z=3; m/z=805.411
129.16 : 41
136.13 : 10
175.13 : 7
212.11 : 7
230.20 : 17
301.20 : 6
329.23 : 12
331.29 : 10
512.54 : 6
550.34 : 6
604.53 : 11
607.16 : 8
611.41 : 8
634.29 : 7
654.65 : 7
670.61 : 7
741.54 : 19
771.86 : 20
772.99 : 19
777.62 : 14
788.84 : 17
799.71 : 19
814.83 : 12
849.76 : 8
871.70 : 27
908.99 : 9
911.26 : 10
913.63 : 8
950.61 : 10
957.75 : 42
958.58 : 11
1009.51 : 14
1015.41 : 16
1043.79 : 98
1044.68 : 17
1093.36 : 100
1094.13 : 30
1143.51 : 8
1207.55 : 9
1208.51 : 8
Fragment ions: [(175.13, "y1 +R"), (331.29, "y2 +R"), (550.34, "y9++"), (607.16, "y10++ +I"), (814.83, "y14++"), (871.70, "y15++ +L"), (957.75, "y17++ +GD"), (1015.41, "y18++ +D"), (1043.79, "y19++ +G"), (1093.36, "y20++ +V"), (230.20, "b2 +TK"), (329.23, "b3 +V"), (212.11, "b2-H2O"), (301.20, "a3"), (741.54, "y6-H2O or b21-H2O+++"), (799.71, "precursor-H2O+++")]
Top hit: TKVGDGDLSAEEIPENEVSLRR - 99%
PTMs: none | Calculated monoisotopic mass: 2413.2085 Da | Backbone bonds with an ion: 10 of 21 | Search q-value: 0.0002 | Source protein: Ribosomal RNA processing protein 1 homolog B (RRP1B, Q14684) | Species: Homo sapiens | Order taken from the database: T1-K2, G6-D7, S9-E12, P14-L20

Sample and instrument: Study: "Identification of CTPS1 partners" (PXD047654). The sample derives from Homo sapiens. Recorded for this sample: strain: HEK293T; material: cells; extract: GFP-Trap immunoprecipitate, on-bead tryptic digest. Protease for the digest: trypsin. Instrument: Orbitrap Fusion; fragmentation: HCD. Fragment m/z values are accurate only to about 0.5.